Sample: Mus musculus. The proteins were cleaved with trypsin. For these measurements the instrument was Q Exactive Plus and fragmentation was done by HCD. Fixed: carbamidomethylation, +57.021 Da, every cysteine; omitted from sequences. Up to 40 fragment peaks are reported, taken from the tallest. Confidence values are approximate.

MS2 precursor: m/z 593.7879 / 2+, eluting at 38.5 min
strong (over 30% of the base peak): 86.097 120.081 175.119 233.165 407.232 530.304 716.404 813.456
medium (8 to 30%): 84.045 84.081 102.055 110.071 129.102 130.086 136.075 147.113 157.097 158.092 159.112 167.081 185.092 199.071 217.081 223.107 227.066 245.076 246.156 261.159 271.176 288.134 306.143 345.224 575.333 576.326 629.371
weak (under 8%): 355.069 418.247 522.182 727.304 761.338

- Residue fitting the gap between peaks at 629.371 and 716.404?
  The gap is 87.033, which matches serine (S), residue mass 87.032.

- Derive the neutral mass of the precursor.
  1185.561 Da [(m/z − 1.00728) × 2].

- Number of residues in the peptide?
  The peptide is 11 residues long.

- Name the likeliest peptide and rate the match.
  1. EDEPSVGQVAR - 99%

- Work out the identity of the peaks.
  imm E-H2O (84.045); a1+ (102.055); int. VG-CO (129.102); int. VG (157.097); y1-NH3+ (158.092); int. PS-H2O (167.081); y1+ (175.119); int. PS (185.092); a2+ (217.081); b2-H2O+ (227.066); b2+ (245.076); y2+ (246.156); y3+ (345.224); y8++ (407.232); y5+ (530.304); y6+ (629.371); y7+ (716.404); y8+ (813.456)